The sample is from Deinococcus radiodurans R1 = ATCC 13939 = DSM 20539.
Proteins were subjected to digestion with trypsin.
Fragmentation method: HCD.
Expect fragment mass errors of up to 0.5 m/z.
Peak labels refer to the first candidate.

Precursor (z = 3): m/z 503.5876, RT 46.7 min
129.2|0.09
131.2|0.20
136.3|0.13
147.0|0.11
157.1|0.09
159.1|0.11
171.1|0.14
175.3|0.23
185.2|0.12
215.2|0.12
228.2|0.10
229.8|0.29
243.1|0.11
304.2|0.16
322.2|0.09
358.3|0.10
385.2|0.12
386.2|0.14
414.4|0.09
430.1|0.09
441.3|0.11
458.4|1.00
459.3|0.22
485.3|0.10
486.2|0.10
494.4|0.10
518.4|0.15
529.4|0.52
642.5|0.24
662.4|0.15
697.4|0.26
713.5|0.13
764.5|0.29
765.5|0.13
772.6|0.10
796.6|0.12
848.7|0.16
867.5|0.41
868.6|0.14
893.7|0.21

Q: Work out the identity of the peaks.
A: 136.3 (imm. Y), 175.3 (y1), 185.2 (b2), 229.8 (y4^2+), 304.2 (b3-18), 441.3 (y4-17), 458.4 (y4), 459.3 (y4 iso1), 529.4 (y5), 642.5 (y6), 697.4 (b6), 713.5 (y7), 796.6 (b7), 867.5 (b8), 868.6 (b8 iso1)

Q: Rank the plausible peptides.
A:
* PSHPDYVALAPADR (confident)

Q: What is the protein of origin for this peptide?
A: Exopolyphosphatase (DR_A0185, Q9RYW9), residues 426 to 439.

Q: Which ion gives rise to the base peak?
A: Peak at m/z 458.4, assigned y4: the last 4 residues (PADR), charge 1+.